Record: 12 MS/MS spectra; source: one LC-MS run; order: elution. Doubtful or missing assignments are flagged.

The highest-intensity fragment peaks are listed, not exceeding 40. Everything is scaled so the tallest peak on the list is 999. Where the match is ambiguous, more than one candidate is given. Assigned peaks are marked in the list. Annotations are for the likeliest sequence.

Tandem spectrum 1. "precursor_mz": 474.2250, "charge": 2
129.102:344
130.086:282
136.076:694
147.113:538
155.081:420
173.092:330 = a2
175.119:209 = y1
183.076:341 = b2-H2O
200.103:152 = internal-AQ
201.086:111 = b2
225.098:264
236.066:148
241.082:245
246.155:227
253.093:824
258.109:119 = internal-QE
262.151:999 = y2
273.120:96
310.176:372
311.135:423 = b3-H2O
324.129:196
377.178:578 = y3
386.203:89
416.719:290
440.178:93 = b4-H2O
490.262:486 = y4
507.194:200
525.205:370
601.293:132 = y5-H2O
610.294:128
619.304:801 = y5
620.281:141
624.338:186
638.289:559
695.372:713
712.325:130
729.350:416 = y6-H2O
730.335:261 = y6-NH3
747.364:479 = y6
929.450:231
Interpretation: EAQELN(deam)SR - secure
Modifications: deamidation on N6; Molecular formula: C37H62N12O17; Taxon: Homo sapiens

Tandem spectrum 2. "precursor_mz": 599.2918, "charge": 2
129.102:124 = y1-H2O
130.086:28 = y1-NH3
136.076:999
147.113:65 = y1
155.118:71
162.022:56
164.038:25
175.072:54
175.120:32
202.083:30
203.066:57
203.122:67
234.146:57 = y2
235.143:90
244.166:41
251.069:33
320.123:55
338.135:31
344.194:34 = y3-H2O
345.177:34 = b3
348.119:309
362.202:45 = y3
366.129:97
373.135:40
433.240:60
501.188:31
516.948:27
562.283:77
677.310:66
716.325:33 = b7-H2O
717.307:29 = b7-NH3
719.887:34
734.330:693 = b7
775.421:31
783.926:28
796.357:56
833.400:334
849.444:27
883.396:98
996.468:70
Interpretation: KESSQSSTQSK isolated at M+1 - secure
Modifications: none; Molecular formula: C46H81N15O22; Taxon: Homo sapiens

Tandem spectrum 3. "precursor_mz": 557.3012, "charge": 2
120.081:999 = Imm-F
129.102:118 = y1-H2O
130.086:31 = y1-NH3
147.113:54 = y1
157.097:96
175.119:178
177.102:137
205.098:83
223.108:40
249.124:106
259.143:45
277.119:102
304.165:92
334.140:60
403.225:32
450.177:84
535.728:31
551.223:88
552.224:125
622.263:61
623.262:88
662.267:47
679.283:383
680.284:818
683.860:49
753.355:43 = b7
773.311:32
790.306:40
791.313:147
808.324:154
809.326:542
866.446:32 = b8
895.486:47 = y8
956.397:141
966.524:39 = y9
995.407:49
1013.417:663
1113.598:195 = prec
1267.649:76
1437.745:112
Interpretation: FAGDK(me)GYLTK - uncertain; FAGD(me)KGYLTK - outside chance
Localization is not certain.

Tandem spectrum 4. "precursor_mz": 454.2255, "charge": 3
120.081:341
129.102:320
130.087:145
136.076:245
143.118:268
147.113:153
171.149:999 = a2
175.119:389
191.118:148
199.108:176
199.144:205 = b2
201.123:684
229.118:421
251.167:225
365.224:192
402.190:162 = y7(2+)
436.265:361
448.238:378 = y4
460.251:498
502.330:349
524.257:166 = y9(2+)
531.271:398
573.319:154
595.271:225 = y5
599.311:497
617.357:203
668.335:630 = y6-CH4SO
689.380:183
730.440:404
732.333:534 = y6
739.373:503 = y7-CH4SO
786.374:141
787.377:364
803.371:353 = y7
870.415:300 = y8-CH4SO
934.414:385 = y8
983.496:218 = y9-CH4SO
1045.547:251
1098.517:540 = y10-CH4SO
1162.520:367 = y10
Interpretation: VVDLMAHM(ox)ASK(me)E - favoured; VVDLMAHM(ox)ASKE(me) - outside chance
Localization is not certain.
Taxon: Homo sapiens

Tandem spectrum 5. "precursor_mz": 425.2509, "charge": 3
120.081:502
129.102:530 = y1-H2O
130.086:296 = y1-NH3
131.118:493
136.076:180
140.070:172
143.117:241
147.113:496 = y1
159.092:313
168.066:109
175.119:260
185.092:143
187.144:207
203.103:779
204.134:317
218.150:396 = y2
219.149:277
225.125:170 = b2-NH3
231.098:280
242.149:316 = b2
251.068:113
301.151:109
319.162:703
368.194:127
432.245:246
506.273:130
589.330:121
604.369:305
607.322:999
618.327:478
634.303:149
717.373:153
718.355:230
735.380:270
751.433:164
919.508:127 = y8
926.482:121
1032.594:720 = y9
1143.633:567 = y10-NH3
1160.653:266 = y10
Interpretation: LQLEK(me)VTTEAK - uncertain; LQLEKVTTE(me)AK - outside chance; LQLE(me)KVTTEAK - outside chance
Localization is not certain.

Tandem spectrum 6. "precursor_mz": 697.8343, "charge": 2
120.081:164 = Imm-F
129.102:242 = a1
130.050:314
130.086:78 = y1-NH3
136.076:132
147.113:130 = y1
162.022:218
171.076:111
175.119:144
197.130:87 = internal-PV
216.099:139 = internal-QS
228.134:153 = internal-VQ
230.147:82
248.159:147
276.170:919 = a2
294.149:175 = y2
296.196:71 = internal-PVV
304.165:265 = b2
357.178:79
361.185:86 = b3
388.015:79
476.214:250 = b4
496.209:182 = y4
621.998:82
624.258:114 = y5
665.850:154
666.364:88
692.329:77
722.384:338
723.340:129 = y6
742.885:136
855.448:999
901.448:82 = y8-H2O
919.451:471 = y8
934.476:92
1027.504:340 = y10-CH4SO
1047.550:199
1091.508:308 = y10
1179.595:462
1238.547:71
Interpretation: K(fo)FGDPVVQSDM(ox)K - probable
Modifications: formylation on K1 and oxidation on M11; Molecular formula: C60H95N15O21S; Taxon: Homo sapiens

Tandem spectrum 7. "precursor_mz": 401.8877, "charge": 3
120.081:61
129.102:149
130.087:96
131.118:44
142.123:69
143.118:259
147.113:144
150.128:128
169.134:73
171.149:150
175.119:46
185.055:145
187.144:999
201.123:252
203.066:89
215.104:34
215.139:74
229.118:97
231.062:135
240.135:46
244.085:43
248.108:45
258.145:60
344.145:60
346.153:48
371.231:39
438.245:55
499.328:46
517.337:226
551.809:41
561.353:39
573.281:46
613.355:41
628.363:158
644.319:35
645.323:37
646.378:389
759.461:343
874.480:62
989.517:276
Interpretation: unidentified

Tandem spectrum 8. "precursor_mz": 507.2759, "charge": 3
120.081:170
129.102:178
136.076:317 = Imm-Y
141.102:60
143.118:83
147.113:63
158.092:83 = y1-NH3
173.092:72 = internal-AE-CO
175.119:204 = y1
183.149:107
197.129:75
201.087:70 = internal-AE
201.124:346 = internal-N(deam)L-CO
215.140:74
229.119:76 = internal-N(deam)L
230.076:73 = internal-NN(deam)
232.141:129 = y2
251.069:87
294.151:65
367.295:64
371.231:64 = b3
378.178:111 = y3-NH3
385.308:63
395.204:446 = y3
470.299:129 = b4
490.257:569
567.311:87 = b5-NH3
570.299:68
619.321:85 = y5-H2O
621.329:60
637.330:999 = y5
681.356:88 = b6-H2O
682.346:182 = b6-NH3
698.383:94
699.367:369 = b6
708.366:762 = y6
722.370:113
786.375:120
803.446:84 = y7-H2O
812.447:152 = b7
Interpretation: KELVNN(deam)LAEIYGR - favoured; KELVN(deam)NLAEIYGR - outside chance
Localization is not certain.
Taxon: Homo sapiens

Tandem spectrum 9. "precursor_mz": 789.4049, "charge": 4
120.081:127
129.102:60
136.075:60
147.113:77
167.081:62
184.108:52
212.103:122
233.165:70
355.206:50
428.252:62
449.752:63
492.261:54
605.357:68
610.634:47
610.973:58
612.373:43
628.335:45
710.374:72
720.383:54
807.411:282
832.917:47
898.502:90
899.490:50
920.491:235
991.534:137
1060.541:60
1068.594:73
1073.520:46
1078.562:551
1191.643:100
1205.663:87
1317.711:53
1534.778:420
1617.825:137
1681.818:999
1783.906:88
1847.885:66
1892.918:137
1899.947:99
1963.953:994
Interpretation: unassigned

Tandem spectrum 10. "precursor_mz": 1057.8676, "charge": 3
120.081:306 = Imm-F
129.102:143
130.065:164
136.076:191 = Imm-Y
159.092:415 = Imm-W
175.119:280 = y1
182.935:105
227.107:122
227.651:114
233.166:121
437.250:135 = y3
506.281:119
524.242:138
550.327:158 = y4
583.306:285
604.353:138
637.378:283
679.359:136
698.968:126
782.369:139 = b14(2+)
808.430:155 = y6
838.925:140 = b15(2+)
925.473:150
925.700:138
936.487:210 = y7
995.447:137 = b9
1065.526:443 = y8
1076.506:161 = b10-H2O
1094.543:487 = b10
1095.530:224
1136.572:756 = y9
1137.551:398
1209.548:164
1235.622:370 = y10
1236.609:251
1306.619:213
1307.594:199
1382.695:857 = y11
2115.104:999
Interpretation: QAMLGQ(deam)VHEVPEGWLIFVAEQEELYVR - uncertain; Q(deam)AMLGQVHEVPEGWLIFVAEQEELYVR - outside chance
Localization is not certain.
Taxon: Homo sapiens

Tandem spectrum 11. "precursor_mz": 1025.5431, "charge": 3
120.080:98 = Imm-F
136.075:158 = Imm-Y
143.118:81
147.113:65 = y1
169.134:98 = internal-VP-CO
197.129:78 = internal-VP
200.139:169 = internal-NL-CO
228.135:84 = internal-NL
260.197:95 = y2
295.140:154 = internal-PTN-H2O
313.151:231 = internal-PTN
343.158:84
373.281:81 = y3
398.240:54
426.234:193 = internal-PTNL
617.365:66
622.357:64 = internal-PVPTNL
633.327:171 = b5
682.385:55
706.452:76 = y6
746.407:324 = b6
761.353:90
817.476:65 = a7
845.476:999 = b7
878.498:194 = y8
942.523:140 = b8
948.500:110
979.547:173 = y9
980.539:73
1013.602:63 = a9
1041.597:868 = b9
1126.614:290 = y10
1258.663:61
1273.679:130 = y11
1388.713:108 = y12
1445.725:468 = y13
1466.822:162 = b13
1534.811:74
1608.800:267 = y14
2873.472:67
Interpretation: VEK(me)FDLVPVPTNLYGDFFTGDAYVILK - uncertain; VE(me)KFDLVPVPTNLYGDFFTGDAYVILK - outside chance; VEKFD(me)LVPVPTNLYGDFFTGDAYVILK - outside chance
Localization is not certain.
Taxon: Homo sapiens

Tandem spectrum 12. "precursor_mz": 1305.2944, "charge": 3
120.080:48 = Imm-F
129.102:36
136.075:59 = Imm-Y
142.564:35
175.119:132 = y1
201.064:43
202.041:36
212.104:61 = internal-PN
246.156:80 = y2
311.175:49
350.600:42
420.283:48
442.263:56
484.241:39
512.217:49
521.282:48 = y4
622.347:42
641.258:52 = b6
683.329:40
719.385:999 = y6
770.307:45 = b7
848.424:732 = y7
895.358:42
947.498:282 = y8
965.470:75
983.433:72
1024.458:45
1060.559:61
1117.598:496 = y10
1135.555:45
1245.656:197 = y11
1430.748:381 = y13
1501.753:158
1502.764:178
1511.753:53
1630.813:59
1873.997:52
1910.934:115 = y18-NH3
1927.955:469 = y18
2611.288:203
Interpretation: ALC(triox)GFTEAAAQAAYLVGVSDPNSQAGQQGLVEPTQFAR - outside chance

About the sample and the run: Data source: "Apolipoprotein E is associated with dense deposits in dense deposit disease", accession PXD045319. Sample organism: Homo sapiens. Conditions of this sample: material: laser-microdissected glomeruli (FFPE kidney biopsy). Enzyme: trypsin.